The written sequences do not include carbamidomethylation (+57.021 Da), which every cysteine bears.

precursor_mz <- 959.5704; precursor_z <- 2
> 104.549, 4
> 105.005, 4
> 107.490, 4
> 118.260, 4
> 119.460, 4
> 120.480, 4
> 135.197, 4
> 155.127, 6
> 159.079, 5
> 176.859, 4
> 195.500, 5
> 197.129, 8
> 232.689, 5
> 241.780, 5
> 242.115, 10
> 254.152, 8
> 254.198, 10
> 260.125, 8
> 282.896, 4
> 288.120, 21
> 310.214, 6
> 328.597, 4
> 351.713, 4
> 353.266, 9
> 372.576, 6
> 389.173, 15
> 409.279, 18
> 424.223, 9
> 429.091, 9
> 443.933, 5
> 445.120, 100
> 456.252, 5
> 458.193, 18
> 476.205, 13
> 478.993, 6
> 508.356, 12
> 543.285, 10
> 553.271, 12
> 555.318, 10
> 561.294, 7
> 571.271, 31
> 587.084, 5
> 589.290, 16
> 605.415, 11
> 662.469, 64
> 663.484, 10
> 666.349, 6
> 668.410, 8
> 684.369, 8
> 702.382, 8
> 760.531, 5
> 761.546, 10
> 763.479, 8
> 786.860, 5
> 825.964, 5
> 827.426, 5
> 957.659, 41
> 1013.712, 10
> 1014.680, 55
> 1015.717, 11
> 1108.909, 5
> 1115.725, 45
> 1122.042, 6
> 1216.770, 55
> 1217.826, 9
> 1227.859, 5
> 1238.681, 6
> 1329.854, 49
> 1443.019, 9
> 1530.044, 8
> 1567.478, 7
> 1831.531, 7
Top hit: TSAESILTTGPVVPVIVVK(+8), probability 99%
Mods: a heavy SILAC label on K19
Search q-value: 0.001
Taxon: Escherichia coli
Order taken from the database: T1-A3, P11-V12, P14-I16
Peak assignments: 155.127 (y1); 197.129 (PV internal); 242.115 (b3-H2O); 254.152 (GPV internal); 254.198 (y2); 260.125 (b3); 288.120 (SAE internal); 310.214 (PVI internal); 353.266 (y3); 389.173 (b4); 409.279 (VPVI internal); 458.193 (b5-H2O); 476.205 (b5); 561.294 (a6); 571.271 (b6-H2O); 589.290 (b6); 662.469 (y6); 684.369 (b7-H2O); 761.546 (y7); 957.659 (y9); 1014.680 (y10); 1115.725 (y11); 1216.770 (y12); 1238.681 (b13-H2O); 1329.854 (y13)

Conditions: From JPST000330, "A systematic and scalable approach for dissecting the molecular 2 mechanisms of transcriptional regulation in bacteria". organism=Escherichia coli. Digestion enzyme: trypsin. Fragmentation: HCD; instrument: LTQ Orbitrap Elite.